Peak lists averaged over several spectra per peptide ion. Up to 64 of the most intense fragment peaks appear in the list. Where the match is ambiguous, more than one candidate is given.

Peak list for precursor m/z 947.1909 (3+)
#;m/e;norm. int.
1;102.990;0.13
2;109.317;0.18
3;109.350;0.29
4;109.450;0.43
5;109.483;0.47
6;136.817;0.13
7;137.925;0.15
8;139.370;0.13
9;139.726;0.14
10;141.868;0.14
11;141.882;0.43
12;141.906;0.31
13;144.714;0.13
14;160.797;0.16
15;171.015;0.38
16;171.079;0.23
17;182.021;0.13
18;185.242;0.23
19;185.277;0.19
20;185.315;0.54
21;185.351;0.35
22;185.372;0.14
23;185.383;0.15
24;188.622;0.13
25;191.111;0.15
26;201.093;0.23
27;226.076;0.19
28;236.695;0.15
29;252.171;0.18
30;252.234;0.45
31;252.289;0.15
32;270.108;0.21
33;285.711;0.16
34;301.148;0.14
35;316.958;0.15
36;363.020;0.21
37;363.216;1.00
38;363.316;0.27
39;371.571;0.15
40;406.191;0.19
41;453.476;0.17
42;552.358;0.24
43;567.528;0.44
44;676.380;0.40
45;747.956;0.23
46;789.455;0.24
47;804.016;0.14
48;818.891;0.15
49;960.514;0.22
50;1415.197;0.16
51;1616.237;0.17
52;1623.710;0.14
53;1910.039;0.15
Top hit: (+304.21)-LEELGNMLTSLDPGDSIVVTK(+304.21)
Probability: 60%
Competing matches: none
Peak labels:
y2 552.358
b3 676.380
b4 789.455
b6 960.514

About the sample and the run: The origin of the sample is Arabidopsis thaliana. These are HCD spectra.